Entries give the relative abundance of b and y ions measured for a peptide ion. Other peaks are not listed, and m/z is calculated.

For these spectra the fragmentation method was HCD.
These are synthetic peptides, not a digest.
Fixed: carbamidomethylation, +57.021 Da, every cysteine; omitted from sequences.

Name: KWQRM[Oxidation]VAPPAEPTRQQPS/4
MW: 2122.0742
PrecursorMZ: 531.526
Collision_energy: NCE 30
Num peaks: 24
106.050 3 y1
203.103 87 y2
306.166 17 b7(3+)
338.517 6 b8(3+)
394.546 1 b10(3+)
407.214 56 y7(2+)
423.226 7 b6(2+)
437.561 1 b11(3+)
458.745 88 b7(2+)
507.271 67 b8(2+)
555.628 2 b14(3+)
555.797 12 b9(2+)
591.316 100 b10(2+)
598.314 10 b15(3+)
615.321 6 y5
641.000 69 b16(3+)
655.837 55 b11(2+)
716.369 7 y6
813.421 58 y7
845.445 3 b6
896.967 6 b15(2+)
916.482 32 b7
942.464 3 y8
1013.501 1 y9

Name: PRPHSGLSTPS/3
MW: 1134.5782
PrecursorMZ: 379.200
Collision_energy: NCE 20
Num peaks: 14
203.103 100 y2
244.640 4 b4(2+)
254.161 7 b2
288.156 5 b5(2+)
304.150 1 y3
316.667 12 b6(2+)
373.209 90 b7(2+)
416.725 35 b8(2+)
467.249 71 b9(2+)
488.273 6 b4
575.305 2 b5
632.326 4 b6
745.410 10 b7
832.442 1 b8

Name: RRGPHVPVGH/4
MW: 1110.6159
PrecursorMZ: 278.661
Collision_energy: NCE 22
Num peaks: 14
156.077 12 y1
185.619 2 b3(2+)
202.119 8 b5(3+)
205.113 22 y4(2+)
213.098 23 y2
234.146 2 b4(2+)
235.142 1 b6(3+)
254.648 1 y5(2+)
302.675 100 b5(2+)
312.167 9 y3
352.209 9 b6(2+)
409.219 25 y4
467.284 3 b4
604.343 1 b5